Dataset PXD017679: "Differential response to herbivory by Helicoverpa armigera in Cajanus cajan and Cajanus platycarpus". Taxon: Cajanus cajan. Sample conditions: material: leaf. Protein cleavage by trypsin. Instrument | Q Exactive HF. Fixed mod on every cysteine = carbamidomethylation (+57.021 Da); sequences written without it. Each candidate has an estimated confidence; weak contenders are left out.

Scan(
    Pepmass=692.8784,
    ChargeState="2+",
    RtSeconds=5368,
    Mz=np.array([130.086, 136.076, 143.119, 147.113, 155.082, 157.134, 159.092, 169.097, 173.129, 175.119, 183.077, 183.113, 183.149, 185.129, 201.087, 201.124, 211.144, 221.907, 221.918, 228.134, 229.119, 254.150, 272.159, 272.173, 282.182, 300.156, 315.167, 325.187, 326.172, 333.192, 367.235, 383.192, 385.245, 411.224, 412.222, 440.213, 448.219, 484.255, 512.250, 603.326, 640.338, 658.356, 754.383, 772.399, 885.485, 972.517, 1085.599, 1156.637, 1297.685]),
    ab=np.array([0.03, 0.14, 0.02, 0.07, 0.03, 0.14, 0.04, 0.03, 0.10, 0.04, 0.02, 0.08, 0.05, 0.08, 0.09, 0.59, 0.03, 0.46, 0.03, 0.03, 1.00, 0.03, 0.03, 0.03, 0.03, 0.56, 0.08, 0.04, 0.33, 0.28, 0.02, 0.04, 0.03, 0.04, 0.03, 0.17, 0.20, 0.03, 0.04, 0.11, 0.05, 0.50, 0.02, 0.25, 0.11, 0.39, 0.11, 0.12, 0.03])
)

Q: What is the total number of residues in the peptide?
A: 12 residues long.

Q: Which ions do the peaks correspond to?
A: y1 +K = 147.11, y2 +W = 333.19, y3 +D = 448.22, y5 +PI = 658.36, y6 +N = 772.40, y7 +I = 885.49, y8 +S = 972.52, y9 +I = 1085.60, y10 +A = 1156.64, b2 +VE = 229.12, b3 +A = 300.16, y1-NH3 = 130.09, y6-H2O = 754.38, a2 = 201.12, a3 = 272.16, int AI-CO = 157.13, int EA-H2O = 183.08, int PI-CO = 183.15, int AI = 185.13, int EA = 201.09, int PI = 211.14, int IN = 228.13, int SIN = 315.17, int INP = 325.19, int PID = 326.17, int AISI = 385.25, int SINP = 412.22, int NPID = 440.21, int PIDW = 512.25, imm W = 159.09

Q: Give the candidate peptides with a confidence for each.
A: VEAISINPIDWK (confidence 99%)

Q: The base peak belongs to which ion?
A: m/z: 229.119 | Ion: b2 | Description: the first 2 residues (VE), charge 1+

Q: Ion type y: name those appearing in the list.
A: y1, y2, y3, y5, y6, y7, y8, y9 and y10.

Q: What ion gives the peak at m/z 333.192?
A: m/z 333.192 is y2: the last 2 residues (WK), charge 1+.

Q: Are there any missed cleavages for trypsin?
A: No.